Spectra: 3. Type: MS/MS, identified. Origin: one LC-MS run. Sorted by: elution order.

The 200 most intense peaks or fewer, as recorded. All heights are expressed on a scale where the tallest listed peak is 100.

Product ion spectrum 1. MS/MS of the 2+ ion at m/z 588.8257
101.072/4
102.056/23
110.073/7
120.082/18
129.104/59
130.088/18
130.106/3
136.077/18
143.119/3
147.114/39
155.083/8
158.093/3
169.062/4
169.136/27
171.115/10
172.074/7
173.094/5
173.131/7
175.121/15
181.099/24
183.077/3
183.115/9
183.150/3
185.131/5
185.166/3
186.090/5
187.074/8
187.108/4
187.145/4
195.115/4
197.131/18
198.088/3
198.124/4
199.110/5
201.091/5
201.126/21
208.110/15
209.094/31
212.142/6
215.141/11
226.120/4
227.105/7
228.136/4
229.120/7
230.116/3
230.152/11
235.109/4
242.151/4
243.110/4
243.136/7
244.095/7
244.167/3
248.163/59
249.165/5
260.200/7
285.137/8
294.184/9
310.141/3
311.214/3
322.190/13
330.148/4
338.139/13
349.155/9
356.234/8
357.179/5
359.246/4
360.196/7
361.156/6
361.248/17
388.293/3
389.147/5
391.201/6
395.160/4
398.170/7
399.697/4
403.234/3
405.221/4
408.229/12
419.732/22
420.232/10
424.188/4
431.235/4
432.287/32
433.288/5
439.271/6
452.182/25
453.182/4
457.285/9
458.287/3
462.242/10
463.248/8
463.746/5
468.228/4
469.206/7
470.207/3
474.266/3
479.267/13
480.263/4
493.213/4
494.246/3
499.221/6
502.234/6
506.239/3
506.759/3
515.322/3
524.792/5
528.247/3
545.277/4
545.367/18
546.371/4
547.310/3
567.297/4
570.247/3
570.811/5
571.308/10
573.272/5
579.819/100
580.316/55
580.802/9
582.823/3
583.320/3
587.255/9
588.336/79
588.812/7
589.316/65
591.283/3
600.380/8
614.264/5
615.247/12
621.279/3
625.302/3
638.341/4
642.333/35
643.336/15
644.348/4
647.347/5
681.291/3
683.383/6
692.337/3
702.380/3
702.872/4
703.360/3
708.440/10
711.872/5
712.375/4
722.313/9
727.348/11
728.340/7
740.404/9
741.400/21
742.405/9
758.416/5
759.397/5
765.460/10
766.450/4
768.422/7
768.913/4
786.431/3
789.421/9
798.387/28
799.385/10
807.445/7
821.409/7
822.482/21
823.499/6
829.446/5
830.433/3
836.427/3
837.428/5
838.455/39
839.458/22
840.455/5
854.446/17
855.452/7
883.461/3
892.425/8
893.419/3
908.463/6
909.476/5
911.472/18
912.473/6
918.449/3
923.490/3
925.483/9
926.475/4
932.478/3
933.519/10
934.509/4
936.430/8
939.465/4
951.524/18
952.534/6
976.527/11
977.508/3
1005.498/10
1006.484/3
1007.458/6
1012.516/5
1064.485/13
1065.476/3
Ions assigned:
147.114: y1
248.163: y2
361.248: y3
432.287: y4
545.367: y5
708.440: y6
765.460: y7
822.482: y8
951.524: y9
524.792: y10^2
226.120: b2
469.206: b5
129.104: y1-H2O
130.088: y1-NH3
230.152: y2-H2O
403.234: y8-NH3^2
933.519: y9-H2O
208.110: b2-H2O
209.094: b2-NH3
338.139: b3-NH3
395.160: b4-NH3
452.182: b5-NH3
614.264: b6-H2O
615.247: b6-NH3
727.348: b7-H2O
728.340: b7-NH3
798.387: b8-H2O
911.472: b9-H2O
1012.516: b10-H2O
101.072: a1
198.124: a2
579.819: precursor-H2O^2
169.062: internal EG-H2O
185.131: internal IA
187.074: internal EG
187.145: internal IT-CO
197.131: internal IT-H2O
199.110: internal PE-CO
215.141: internal IT
227.105: internal PE
244.095: internal EGG
391.201: internal GGYI
405.221: internal GYIA
102.056: imm(E)
136.077: imm(Y)
130.106: y1-H2O isotope
249.165: y2 isotope
433.288: y4 isotope
453.182: b5-NH3 isotope
470.207: b5 isotope
546.371: y5 isotope
580.316: precursor-H2O^2 isotope
799.385: b8-H2O isotope
912.473: b9-H2O isotope
952.534: y9 isotope
Best candidate: QPEGGYIAITK
Match confidence: 99%
Looks chimeric with: KVQTPEGNAPVYANFK, charge 3, m/z 588.32; its peaks: y2 294.184, b3 356.234, y3 408.229, b4 457.285, y4 479.267, y5 642.333, b6 683.383, b7 740.404, y6 741.400, y7 838.455, b8 854.446, b9 925.483

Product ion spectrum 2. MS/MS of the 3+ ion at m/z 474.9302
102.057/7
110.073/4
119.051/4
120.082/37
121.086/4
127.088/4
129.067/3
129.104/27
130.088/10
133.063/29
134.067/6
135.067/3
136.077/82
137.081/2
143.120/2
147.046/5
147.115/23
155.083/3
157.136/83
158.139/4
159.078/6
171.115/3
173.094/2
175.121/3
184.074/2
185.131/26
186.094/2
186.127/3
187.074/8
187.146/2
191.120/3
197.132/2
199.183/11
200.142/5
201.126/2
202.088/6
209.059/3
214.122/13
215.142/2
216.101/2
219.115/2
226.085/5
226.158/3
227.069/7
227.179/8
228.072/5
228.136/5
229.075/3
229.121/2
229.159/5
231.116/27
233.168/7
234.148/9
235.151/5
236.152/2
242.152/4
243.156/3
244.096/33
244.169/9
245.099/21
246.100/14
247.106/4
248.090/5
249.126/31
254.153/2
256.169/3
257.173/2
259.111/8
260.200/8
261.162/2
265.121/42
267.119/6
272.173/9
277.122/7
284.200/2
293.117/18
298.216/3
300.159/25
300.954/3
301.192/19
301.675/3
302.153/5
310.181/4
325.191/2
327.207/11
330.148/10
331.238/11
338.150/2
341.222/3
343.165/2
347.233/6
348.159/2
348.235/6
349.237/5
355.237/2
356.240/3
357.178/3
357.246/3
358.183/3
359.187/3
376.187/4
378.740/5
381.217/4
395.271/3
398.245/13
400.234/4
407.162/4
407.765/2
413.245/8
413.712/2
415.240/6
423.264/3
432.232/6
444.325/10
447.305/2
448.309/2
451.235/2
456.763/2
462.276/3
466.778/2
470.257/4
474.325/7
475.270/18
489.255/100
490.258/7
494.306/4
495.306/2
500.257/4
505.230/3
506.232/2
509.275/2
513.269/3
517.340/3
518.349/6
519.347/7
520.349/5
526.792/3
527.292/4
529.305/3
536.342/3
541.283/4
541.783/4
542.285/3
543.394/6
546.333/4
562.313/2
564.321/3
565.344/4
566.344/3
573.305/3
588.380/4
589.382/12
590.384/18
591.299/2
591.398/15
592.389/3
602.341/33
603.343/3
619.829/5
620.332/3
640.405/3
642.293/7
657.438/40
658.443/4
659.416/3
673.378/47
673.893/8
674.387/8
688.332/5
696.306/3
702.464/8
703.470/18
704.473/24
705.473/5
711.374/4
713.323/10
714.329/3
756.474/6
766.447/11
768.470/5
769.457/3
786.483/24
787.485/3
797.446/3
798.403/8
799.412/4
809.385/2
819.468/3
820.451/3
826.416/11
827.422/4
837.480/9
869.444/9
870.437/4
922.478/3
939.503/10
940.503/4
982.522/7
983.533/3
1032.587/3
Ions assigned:
248.090: y2
376.187: y3
505.230: y4
642.293: y5
713.323: y6
826.416: y7
413.712: y7^2
939.503: y8
470.257: y8^2
526.792: y9^2
562.313: y10^2
619.829: y11^2
185.131: b2
300.159: b3
696.306: y6-NH3
348.159: y6-H2O^2
809.385: y7-NH3
922.478: y8-NH3
157.136: a2
102.057: imm(E)
110.073: imm(H)
158.139: a2 isotope
620.332: y11^2 isotope
714.329: y6 isotope
827.422: y7 isotope
940.503: y8 isotope
Best candidate: AIDAILIAHEKND
Match confidence: 99%
Looks chimeric with: EFAIGMGPK, charge 2, m/z 475.25; its peaks: y1 147.115, y2 244.169, b2 277.122, y3 301.192, y4 432.232, y5 489.255, y6 602.341, y7 673.378, y8 820.451

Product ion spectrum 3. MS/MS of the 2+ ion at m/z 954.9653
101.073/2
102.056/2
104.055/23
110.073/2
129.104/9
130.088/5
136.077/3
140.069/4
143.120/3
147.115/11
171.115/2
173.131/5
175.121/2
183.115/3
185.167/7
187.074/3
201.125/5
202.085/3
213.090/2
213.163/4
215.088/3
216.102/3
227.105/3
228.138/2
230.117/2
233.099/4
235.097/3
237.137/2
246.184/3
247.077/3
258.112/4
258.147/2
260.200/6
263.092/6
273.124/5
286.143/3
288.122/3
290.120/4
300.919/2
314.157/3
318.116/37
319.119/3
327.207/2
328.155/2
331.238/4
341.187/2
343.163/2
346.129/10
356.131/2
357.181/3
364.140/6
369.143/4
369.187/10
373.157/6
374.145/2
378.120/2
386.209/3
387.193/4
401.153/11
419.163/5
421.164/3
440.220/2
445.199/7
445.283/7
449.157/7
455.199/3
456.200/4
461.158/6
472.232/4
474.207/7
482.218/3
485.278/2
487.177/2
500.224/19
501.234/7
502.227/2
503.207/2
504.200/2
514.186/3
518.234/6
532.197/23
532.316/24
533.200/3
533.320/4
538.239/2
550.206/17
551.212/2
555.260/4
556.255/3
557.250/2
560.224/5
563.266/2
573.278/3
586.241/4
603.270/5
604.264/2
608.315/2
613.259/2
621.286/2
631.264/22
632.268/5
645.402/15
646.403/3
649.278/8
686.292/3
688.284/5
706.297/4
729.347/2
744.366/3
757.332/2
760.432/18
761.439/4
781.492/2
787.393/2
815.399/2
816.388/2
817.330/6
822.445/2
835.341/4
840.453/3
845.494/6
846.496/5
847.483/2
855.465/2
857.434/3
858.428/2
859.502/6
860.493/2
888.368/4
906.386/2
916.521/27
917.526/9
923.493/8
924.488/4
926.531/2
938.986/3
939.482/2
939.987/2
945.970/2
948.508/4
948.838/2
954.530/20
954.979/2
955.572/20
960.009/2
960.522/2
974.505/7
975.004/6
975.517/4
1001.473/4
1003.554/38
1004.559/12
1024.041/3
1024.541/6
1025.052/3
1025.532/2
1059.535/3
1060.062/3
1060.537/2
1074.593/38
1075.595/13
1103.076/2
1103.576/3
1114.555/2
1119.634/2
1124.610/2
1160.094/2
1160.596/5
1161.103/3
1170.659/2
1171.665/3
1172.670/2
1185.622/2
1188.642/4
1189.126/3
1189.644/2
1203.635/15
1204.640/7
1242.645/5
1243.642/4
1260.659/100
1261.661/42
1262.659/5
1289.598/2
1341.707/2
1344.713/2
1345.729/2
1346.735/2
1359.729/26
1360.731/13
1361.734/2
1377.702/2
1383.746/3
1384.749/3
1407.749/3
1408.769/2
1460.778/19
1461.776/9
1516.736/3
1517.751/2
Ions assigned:
147.115: y1
260.200: y2
331.238: y3
445.283: y4
532.316: y5
645.402: y6
760.432: y7
859.502: y8
916.521: y9
1003.554: y10
1074.593: y11
1203.635: y12
1260.659: y13
1359.729: y14
1460.778: y15
187.074: b2
318.116: b3
449.157: b4
550.206: b5
649.278: b6
706.297: b7
835.341: b8
906.386: b9
129.104: y1-H2O
130.088: y1-NH3
1185.622: y12-H2O
1242.645: y13-H2O
1341.707: y14-H2O
532.197: b5-H2O
631.264: b6-H2O
688.284: b7-H2O
817.330: b8-H2O
888.368: b9-H2O
290.120: a3
421.164: a4
621.286: a6
945.970: precursor-H2O^2
173.131: internal TV-CO
183.115: internal TV-H2O
201.125: internal TV
202.085: internal SN
215.088: internal MT-H2O
216.102: internal ASG
233.099: internal MT
235.097: internal MM-CO
247.077: internal DM
258.112: internal GEA
258.147: internal TVG
263.092: internal MM
273.124: internal SNA
286.143: internal VGE
288.122: internal EAS
346.129: internal MMT-H2O
357.181: internal VGEA
364.140: internal MMT
378.120: internal DMM
386.209: internal ISNA
387.193: internal TVGE
102.056: imm(E)
104.055: imm(M)
319.119: b3 isotope
533.200: b5-H2O isotope
533.320: y5 isotope
551.212: b5 isotope
632.268: b6-H2O isotope
646.403: y6 isotope
761.439: y7 isotope
917.526: y9 isotope
1004.559: y10 isotope
1075.595: y11 isotope
1204.640: y12 isotope
1243.642: y13-H2O isotope
1261.661: y13 isotope
1262.659: y13 2nd isotope
1360.731: y14 isotope
1361.734: y14 2nd isotope
1461.776: y15 isotope
Best candidate: ADMMTVGEASGVDISNAIK
Match confidence: 99%

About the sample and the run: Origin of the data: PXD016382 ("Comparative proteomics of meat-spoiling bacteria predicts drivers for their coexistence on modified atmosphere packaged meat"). Sample details: material: bacterial cells; medium: meat simulation medium; time: exponential growth phase. Digestion enzyme: trypsin. Setup: Q Exactive HF-X, HCD.